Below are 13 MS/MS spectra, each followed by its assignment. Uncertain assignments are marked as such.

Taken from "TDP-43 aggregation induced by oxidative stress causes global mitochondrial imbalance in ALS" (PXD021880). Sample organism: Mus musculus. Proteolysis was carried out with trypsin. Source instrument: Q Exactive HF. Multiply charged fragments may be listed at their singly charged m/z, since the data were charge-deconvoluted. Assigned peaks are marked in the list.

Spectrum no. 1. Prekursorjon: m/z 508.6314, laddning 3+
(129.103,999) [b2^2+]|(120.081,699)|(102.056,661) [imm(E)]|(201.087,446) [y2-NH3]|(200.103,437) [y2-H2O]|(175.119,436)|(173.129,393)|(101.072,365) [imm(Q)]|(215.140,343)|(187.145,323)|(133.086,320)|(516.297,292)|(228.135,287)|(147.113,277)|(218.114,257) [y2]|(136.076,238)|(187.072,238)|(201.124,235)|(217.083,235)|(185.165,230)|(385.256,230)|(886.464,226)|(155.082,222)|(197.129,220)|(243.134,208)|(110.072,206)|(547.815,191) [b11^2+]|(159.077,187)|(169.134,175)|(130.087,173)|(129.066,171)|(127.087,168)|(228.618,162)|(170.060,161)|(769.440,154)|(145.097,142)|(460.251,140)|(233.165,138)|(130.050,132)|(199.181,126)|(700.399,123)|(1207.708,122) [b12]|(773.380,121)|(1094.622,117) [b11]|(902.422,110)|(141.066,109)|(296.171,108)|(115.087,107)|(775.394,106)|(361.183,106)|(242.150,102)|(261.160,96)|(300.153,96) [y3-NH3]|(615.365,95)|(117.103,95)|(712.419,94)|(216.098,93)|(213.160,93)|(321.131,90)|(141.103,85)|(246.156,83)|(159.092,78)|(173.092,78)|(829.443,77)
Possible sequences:
1. KKPAGPSVSELIVQA, 75%

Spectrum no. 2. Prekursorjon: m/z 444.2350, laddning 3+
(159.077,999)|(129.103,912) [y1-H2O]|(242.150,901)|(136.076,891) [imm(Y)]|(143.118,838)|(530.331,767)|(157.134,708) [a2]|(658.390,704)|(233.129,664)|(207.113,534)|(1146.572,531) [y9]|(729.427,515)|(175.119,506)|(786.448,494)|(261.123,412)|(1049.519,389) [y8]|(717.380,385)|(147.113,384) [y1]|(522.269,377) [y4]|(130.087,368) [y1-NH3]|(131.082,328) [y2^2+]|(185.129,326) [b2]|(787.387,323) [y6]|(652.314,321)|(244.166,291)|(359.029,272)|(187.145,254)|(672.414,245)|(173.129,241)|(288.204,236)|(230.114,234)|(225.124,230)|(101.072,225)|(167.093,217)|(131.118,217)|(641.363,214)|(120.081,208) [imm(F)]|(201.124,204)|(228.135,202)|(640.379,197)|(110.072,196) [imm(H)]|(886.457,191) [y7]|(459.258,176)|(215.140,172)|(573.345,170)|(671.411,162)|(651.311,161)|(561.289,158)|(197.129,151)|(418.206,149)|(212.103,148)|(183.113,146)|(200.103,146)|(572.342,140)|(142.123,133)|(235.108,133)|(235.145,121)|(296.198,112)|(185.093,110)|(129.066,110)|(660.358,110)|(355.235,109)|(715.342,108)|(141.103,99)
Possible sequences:
1. IAPYVAH[Carbamidomethyl]NFNK, 75%

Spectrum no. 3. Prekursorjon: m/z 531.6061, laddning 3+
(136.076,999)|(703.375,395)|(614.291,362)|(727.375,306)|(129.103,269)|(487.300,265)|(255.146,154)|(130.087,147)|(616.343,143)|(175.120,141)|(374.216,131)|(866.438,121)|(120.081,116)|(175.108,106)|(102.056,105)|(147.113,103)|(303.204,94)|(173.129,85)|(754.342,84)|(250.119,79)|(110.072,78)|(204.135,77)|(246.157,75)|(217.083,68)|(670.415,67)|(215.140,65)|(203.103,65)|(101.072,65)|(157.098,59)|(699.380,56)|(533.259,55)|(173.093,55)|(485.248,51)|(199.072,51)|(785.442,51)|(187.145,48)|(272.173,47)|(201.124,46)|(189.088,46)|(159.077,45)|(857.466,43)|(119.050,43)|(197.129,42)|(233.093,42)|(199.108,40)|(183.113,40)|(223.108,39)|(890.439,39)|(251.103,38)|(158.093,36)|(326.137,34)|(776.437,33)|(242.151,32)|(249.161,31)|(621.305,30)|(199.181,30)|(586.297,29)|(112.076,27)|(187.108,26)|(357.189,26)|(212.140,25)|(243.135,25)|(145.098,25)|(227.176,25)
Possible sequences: not identified

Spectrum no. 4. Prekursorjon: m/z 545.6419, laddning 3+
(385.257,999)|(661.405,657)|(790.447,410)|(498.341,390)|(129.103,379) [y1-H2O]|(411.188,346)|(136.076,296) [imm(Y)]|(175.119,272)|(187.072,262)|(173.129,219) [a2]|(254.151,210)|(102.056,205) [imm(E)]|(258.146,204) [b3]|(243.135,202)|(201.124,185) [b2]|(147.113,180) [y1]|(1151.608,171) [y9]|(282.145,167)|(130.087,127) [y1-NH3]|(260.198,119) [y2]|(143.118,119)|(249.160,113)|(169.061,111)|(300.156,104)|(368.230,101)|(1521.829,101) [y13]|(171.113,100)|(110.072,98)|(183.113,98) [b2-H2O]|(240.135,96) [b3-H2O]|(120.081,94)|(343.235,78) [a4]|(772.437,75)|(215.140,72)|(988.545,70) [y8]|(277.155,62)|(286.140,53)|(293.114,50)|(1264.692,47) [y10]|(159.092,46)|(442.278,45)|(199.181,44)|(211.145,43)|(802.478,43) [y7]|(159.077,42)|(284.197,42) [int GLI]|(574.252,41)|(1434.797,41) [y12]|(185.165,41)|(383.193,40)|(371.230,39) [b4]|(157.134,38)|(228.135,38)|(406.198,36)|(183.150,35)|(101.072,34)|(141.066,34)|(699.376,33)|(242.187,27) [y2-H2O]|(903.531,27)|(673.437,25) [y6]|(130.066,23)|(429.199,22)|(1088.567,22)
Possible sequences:
1. ISGLIYE[Carbamidomethyl]ETRGVLK, 75%

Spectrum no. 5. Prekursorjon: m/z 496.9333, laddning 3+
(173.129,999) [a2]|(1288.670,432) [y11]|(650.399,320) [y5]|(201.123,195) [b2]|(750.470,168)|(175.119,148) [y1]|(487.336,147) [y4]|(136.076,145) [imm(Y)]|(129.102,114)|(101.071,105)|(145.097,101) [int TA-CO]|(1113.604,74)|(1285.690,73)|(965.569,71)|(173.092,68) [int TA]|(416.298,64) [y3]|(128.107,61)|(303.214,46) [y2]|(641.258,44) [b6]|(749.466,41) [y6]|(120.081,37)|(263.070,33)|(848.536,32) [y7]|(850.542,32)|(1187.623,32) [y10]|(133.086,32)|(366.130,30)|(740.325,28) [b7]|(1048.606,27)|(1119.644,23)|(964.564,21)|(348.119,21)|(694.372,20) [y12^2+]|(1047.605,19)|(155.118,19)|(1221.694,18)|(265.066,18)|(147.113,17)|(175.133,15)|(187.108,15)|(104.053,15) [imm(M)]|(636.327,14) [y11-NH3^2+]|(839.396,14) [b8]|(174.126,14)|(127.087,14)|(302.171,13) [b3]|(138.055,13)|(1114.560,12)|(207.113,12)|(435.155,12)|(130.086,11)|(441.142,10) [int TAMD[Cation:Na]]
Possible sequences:
1. TVTAMDVVYALKR, carrying a sodium ion in place of a proton (+21.982 Da) at an undetermined site, 90%

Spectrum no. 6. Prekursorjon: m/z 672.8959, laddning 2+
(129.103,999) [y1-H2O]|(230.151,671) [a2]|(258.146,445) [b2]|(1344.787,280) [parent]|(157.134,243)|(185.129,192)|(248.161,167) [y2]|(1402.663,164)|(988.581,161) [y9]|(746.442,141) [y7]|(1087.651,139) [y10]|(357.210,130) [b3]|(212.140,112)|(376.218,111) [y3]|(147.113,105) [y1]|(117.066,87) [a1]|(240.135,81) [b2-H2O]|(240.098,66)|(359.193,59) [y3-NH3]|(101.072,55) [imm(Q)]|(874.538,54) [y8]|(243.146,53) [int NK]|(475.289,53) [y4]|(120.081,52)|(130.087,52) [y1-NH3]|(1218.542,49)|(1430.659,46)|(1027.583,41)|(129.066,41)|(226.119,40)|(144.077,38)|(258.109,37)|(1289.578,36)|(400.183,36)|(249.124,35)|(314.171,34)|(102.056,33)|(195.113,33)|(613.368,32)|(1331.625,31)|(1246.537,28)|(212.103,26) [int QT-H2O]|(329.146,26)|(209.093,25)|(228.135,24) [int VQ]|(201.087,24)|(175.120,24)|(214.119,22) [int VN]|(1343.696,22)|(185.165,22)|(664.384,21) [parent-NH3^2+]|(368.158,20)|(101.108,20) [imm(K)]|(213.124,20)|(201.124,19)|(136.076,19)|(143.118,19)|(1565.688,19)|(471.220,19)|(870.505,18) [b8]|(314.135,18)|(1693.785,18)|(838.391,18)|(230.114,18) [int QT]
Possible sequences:
1. [Carbamidomethyl]-SLVNKGTLVQTK, 75%

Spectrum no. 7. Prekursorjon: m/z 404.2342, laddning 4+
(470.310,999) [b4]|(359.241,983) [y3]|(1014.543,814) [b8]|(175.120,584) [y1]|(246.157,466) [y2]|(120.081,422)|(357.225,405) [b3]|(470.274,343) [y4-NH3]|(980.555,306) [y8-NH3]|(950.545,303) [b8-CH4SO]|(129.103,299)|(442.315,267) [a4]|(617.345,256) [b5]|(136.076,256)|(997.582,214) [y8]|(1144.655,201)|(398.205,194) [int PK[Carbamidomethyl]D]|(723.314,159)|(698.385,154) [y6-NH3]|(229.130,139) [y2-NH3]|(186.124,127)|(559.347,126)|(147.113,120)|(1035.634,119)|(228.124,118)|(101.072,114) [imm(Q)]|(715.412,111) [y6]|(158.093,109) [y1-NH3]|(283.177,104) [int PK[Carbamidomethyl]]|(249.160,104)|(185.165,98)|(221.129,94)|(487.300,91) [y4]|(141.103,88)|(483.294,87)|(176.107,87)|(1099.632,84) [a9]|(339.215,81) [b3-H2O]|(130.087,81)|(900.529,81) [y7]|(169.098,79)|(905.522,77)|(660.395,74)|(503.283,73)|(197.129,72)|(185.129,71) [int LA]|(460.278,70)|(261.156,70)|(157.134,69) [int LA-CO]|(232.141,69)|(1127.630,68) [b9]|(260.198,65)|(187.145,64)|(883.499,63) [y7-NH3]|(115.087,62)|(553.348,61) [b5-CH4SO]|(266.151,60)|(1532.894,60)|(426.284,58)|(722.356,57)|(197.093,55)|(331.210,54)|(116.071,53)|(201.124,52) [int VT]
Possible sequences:
1. RVTIM[Oxidation]PK[Carbamidomethyl]DIQLAR, 75%

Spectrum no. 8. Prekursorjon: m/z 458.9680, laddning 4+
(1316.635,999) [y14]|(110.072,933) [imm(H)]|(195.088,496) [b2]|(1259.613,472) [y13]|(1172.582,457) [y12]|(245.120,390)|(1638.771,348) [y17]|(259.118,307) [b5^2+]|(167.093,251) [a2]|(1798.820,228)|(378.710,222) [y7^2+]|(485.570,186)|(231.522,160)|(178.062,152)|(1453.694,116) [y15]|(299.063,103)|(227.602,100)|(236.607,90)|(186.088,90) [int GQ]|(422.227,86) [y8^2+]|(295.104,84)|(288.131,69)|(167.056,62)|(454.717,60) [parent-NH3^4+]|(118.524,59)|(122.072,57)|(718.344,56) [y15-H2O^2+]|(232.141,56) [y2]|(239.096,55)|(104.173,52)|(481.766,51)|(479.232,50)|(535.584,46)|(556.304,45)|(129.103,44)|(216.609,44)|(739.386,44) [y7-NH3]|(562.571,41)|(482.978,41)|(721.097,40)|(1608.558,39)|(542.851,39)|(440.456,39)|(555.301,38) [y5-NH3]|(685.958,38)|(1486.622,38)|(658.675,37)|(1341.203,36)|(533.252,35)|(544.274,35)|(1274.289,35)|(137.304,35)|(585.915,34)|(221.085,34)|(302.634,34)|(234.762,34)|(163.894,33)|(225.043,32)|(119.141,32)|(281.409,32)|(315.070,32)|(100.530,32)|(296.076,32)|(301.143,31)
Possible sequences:
1. GHGQHGSGSGQSPSPSRGR, 90%
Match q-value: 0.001
Protein's organism: Homo sapiens

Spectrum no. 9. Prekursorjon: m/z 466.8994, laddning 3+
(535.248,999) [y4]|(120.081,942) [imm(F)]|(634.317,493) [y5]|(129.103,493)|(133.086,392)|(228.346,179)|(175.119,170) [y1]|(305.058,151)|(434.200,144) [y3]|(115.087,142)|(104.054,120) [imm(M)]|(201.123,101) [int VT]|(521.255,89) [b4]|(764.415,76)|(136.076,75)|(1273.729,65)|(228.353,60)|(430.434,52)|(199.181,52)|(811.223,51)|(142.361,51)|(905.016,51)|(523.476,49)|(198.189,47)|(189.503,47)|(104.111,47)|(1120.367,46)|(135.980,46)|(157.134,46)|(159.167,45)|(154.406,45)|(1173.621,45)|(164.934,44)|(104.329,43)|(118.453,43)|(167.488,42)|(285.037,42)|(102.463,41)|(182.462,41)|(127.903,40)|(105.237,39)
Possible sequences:
1. MKFNPFVTSD[Carbamidomethyl]R, 75%

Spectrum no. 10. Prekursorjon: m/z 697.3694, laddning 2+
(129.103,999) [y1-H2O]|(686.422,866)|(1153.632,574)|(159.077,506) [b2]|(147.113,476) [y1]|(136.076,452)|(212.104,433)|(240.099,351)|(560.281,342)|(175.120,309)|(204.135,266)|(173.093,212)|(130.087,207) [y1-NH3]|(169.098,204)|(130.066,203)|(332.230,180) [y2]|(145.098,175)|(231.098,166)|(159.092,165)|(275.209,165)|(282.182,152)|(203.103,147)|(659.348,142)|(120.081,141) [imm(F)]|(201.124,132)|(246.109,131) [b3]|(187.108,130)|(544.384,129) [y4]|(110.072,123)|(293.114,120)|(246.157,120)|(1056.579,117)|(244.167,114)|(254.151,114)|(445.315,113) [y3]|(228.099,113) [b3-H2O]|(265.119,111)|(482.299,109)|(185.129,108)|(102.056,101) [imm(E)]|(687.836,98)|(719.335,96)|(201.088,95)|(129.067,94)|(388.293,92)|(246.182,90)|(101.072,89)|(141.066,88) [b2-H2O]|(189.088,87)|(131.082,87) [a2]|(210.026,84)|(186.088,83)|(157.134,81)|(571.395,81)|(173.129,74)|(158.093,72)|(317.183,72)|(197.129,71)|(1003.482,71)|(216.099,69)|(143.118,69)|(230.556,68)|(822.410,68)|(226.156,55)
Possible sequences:
1. TGSENDFVVLK[Carbamidomethyl]K, 70%

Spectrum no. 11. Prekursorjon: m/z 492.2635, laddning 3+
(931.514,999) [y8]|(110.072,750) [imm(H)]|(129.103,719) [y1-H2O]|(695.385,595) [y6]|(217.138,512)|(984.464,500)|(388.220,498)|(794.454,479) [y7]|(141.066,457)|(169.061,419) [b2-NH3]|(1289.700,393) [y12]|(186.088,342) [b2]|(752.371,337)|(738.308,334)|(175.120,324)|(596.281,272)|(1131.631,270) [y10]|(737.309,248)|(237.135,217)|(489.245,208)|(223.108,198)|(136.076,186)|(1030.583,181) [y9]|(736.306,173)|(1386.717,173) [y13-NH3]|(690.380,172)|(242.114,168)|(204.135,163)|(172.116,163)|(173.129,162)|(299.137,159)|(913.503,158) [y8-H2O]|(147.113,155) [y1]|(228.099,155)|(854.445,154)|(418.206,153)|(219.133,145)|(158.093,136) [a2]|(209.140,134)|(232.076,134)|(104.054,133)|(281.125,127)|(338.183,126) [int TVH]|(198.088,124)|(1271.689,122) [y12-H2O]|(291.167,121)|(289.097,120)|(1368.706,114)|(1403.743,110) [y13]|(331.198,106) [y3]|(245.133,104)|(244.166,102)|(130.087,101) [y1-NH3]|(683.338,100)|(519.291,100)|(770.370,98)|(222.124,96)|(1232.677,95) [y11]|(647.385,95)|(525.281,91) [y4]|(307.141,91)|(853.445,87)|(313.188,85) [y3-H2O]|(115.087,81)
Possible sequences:
1. ANGTTVHVGIH[Carbamidomethyl]PSK, 65%

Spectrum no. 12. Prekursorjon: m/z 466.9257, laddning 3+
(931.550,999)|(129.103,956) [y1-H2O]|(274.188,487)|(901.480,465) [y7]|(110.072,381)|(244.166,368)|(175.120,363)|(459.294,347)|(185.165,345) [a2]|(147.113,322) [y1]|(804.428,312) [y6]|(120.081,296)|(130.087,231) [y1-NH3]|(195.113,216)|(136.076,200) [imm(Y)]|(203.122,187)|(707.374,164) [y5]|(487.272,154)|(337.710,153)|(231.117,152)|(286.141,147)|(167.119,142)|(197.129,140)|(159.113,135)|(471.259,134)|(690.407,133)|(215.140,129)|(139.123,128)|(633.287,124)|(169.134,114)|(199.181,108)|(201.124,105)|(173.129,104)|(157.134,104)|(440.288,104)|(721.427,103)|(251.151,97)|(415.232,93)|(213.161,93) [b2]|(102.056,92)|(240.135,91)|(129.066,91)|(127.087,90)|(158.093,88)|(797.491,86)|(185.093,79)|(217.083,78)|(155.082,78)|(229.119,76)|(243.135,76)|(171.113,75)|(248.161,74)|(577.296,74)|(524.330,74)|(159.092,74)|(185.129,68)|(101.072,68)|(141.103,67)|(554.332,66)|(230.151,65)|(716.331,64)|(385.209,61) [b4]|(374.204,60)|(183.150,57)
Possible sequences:
1. VLDGIPPPYDK[Carbamidomethyl]K, 35%
2. VLDGIPPPYD[Carbamidomethyl]KK, 35%

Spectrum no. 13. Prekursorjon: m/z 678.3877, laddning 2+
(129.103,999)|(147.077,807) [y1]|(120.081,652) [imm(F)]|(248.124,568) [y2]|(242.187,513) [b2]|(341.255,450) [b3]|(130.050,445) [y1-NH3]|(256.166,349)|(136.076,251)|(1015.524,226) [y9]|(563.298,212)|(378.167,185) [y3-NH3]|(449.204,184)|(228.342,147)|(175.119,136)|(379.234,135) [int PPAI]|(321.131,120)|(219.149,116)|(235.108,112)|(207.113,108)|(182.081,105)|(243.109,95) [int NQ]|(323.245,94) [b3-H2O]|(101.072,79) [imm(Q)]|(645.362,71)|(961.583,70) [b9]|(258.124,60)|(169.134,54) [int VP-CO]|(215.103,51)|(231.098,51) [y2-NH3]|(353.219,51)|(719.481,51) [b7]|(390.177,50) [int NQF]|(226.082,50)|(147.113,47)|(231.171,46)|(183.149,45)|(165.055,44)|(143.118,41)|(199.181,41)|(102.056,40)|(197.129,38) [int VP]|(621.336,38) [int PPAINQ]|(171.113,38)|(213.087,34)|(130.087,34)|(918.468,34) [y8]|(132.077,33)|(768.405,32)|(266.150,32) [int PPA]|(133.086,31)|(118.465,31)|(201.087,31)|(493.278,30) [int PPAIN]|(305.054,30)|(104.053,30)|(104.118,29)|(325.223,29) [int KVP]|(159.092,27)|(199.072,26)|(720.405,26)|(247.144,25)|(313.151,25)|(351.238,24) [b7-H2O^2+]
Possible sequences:
1. LKVPPAINQFTQ, 99%
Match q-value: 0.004
Protein's organism: Mus musculus